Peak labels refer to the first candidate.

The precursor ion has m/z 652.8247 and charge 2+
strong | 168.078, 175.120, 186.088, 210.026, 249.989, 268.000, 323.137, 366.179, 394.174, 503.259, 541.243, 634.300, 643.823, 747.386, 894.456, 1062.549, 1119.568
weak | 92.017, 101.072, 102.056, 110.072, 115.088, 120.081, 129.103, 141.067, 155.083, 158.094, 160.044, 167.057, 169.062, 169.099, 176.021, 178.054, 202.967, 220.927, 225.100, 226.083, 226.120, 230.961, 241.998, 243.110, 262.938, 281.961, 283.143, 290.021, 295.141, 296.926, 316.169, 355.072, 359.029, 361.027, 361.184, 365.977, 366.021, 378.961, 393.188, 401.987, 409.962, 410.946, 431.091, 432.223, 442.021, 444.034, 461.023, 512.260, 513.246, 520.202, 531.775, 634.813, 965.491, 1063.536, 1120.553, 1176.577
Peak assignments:
175.120 y1 +R
361.184 y3 +GE
432.223 y4 +A
503.259 y5 +A
634.300 y6 +M
747.386 y7 +L
894.456 y8 +F
965.491 y9 +A
1062.549 y10 +P
531.775 y10²⁺
1119.568 y11 +G
186.088 b2 +QG
243.110 b3 +G
168.078 b2-H2O
169.062 b2-NH3
225.100 b3-H2O
226.083 b3-NH3
323.137 b4-NH3
393.188 b5-H2O
394.174 b5-NH3
541.243 b6-NH3
101.072 a1
158.094 a2
643.823 prec-H2O²⁺
155.083 int GP
169.099 int PA
226.120 int GPA
283.143 int GGPA
316.169 int PAF
102.056 immonium E
120.081 immonium F
Candidate: QGGPAFLMAAGER, secure, 99%
Mods: none; Molecular formula: C56H89N17O17S; Theoretical neutral mass: 1303.6343 Da; Precursor mass error: +0.4 ppm; Matched intensity: 62%; Bonds covered: 10 of 12; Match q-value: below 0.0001; Precursor neutral mass: 1303.635 Da

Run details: The digesting enzyme was trypsin. MS instrument: Q Exactive.